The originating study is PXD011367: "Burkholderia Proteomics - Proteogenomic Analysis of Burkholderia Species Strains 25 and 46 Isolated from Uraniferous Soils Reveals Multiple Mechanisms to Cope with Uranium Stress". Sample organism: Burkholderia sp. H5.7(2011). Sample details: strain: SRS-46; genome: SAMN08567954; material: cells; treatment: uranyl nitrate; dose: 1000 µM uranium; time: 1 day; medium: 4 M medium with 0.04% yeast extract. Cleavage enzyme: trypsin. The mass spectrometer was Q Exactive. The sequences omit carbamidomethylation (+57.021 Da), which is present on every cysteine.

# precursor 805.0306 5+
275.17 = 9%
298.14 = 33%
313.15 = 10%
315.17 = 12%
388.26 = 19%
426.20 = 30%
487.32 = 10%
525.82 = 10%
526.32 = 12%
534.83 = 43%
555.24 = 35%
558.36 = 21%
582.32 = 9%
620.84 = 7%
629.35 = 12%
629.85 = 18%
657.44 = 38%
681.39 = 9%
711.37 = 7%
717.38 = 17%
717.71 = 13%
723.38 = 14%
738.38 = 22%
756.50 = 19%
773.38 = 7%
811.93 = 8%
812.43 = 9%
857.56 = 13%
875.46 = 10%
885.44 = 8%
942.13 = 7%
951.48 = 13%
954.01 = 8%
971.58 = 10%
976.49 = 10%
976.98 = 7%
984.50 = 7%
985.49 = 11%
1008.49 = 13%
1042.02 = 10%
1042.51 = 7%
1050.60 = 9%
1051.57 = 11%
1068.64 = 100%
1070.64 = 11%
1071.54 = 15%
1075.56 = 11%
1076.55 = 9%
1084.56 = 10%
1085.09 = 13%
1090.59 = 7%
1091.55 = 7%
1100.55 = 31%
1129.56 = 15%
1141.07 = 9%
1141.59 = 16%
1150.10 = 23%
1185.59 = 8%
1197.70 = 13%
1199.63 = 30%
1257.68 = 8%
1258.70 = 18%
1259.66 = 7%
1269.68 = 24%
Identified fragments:
ion	m/z
y2+	275.17
int(PAE)	298.14
int(PNT)	313.15
int(GEK)	315.17
y3+	388.26
int(PAEQ)	426.20
y4+	487.32
y10-H2O++	525.82
y10-NH3++	526.32
y10++	534.83
int(PAEQE)	555.24
y5+	558.36
int(PNTVVA)	582.32
y6+	657.44
b20+++	723.38
y7+	756.50
y15++	811.93
y15++ M+1	812.43
y8+	857.56
y9+	971.58
b18++	984.50
y10+	1068.64
b20-H2O++	1075.56
b20++	1084.56
b21-H2O++	1141.07
b21-NH3++	1141.59
b21++	1150.10
y11+	1197.70
b22++	1199.63
b12+	1269.68
Interpretation: VVAINPVGEKFDPHQHQAISMVPAEQEPNTVVAVLQK at M+1 0.55 / VVAINPVGEKFDPHLHQAISM(+15.99)VPAEQEPNTVVAVLQK 0.35
Measured neutral mass: 4020.117 Da (M+1 peak)